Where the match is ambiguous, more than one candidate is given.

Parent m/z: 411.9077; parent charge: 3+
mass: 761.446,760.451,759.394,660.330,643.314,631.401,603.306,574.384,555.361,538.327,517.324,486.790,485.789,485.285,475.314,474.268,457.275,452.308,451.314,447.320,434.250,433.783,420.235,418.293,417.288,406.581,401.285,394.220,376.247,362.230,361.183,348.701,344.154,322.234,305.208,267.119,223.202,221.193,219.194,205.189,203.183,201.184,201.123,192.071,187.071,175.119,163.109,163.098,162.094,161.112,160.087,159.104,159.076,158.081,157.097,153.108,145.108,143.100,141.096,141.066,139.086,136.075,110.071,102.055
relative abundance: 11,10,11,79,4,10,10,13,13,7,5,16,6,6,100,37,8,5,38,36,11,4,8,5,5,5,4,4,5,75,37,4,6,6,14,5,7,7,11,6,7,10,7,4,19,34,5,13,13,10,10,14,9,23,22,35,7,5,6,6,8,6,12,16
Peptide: [iTRAQ8plex]-GLVGELGER
Confidence in the match: almost certain
Modifications: an iTRAQ 8-plex tag on the N-terminus
Precursor mass error: -1.5 ppm
Explained intensity: 56%
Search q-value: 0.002
Source protein: Elongation factor G, mitochondrial (PHATRDRAFT_11189, B7FVU7)
Precursor neutral mass: 1232.701 Da
Identified fragments:
b2 475.314
y6 660.330
b1 362.230
y3 361.183
y4 474.268
a2 447.320
y1 175.119
int VG 157.097
int GE 187.071
Imm-E 102.055
b3 574.384
y7 759.394
b4 631.401
y5 603.306
b5 760.451
int GE-CO 159.076
y3-NH3 344.154
y6-NH3 643.314

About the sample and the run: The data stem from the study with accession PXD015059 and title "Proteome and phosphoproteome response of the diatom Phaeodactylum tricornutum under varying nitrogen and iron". The sample was sourced from Phaeodactylum tricornutum. The sample: material: cells. Proteins were proteolysed with trypsin. MS instrument: LTQ Orbitrap Velos.